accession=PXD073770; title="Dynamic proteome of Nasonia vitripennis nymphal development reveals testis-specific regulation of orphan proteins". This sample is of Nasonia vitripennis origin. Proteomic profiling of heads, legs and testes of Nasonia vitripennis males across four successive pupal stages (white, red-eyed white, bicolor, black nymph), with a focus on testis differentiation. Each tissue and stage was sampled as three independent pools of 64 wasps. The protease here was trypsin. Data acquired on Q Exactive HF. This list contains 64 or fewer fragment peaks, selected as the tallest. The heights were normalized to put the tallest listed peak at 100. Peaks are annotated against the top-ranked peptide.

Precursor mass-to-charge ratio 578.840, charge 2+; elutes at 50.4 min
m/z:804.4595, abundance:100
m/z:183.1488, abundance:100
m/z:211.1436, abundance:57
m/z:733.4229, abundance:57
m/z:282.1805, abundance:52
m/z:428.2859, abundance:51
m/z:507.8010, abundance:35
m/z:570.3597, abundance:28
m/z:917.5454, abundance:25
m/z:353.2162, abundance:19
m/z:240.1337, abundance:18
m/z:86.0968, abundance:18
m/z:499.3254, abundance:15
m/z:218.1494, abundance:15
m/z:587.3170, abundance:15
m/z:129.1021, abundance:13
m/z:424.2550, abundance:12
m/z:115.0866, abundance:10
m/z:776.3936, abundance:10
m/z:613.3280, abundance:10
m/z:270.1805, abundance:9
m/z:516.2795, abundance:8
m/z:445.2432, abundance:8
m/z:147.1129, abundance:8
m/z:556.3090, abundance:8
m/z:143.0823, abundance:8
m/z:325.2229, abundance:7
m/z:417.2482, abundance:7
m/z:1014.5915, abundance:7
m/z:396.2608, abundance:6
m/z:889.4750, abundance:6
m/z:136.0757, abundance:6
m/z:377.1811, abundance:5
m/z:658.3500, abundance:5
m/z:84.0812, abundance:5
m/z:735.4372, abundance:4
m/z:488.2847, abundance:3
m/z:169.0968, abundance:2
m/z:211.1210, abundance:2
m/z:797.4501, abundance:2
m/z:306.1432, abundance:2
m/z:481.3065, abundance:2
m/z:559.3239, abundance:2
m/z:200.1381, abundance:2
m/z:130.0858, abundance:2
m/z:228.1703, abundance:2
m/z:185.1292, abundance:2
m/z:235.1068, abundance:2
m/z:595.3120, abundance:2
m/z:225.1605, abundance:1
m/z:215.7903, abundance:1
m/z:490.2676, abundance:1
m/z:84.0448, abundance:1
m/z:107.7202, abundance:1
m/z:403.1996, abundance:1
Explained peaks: 147.1129 -> y1 +K | 218.1494 -> y2 +A | 428.2859 -> y4 +PI | 499.3254 -> y5 +A | 570.3597 -> y6 +A | 733.4229 -> y7 +Y | 804.4595 -> y8 +A | 917.5454 -> y9 +L | 1014.5915 -> y10 +P | 507.8010 -> y10 2+ | 143.0823 -> b2 +AA | 240.1337 -> b3 +P | 353.2162 -> b4 +L | 424.2550 -> b5 +A | 587.3170 -> b6 +Y | 658.3500 -> b7 +A | 129.1021 -> y1-H2O | 130.0858 -> y1-NH3 | 200.1381 -> y2-H2O | 115.0866 -> a2 | 325.2229 -> a4 | 396.2608 -> a5 | 559.3239 -> a6 | 169.0968 -> internal AP | 183.1488 -> internal PL-CO | 185.1292 -> internal LA | 211.1436 -> internal PL | 235.1068 -> internal AY | 282.1805 -> internal APL | 306.1432 -> internal AYA | 377.1811 -> internal AYAA | 403.1996 -> internal YAAP | 445.2432 -> internal PLAY | 516.2795 -> internal PLAYA | 84.0812 -> imm. K-NH3 | 86.0968 -> imm. L/I | 136.0757 -> imm. Y
Assignment: AAPLAYAAPIAK, probability 99%
PTMs: none | Calculated monoisotopic mass: 1155.6652 Da | Matched intensity: 91% | Measured neutral mass: 1155.665 Da | Residues whose order the peaks leave open: P9-I10